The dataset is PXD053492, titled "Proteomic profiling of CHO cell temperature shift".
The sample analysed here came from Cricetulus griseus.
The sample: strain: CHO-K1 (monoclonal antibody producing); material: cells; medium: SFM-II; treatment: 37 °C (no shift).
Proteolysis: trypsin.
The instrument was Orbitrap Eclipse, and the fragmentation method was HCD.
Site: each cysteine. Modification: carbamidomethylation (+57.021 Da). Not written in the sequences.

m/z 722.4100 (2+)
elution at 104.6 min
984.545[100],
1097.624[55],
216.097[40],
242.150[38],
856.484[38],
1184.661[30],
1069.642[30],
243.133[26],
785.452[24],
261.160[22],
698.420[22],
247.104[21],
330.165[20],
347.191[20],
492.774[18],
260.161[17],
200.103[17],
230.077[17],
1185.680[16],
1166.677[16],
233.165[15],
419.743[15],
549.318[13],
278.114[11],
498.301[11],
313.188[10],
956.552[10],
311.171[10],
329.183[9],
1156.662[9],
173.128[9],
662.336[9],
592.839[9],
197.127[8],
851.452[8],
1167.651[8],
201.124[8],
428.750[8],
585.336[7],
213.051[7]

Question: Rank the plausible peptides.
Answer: IRIDSLSAQLSQL
Assignment confidence: almost certain, 99%

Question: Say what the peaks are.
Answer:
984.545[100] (b_9),
1097.624[55] (b_10),
216.097[40] (internal SQ),
242.150[38] (y_2-H2O),
856.484[38] (b_8),
1184.661[30] (b_11),
1069.642[30] (?),
243.133[26] (y_2-NH3),
785.452[24] (b_7),
261.160[22] (?),
698.420[22] (b_6),
247.104[21] (?),
330.165[20] (y_3-NH3),
347.191[20] (y_3),
492.774[18] (b_9++),
260.161[17] (y_2),
200.103[17] (internal AQ),
230.077[17] (?),
1185.680[16] (?),
1166.677[16] (?),
233.165[15] (?),
419.743[15] (b_8-H2O++),
549.318[13] (b_10++),
278.114[11] (?),
498.301[11] (b_4),
313.188[10] (internal AQL),
956.552[10] (a_9),
311.171[10] (?),
329.183[9] (y_3-H2O),
1156.662[9] (a_11),
173.128[9] (internal SL-CO),
662.336[9] (?),
592.839[9] (b_11++),
197.127[8] (?),
851.452[8] (?),
1167.651[8] (b_11-NH3),
201.124[8] (internal SL),
428.750[8] (b_8++),
585.336[7] (b_5),
213.051[7] (?)

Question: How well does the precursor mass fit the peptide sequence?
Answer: The computed m/z is 722.4119; the error is therefore -2.7 ppm.